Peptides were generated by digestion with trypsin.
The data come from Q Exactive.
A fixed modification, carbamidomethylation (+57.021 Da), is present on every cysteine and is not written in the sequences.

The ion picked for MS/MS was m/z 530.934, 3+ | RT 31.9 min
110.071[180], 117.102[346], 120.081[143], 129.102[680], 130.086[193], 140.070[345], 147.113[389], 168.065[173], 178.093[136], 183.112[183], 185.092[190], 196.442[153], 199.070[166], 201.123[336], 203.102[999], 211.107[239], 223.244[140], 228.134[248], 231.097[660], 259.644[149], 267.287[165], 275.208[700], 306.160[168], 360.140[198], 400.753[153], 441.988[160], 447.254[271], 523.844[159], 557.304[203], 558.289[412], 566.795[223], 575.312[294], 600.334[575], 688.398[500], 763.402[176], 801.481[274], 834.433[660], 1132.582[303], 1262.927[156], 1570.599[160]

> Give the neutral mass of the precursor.
Evaluating 3 × (m/z − 1.00728) gives 1589.780 Da.

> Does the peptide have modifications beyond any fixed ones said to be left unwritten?
None to report.

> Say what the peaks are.
y1 147.11, y2 275.21, y4 447.25, y5 575.31, y6 688.40, y7 801.48, y10 1132.58, y10^2 566.80, b2 231.10, b3 360.14, y1-H2O 129.10, y1-NH3 130.09, y5-H2O 557.30, y5-NH3 558.29, a2 203.10

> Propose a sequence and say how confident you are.
TEEVDSEIIQGDKK, confident, 99%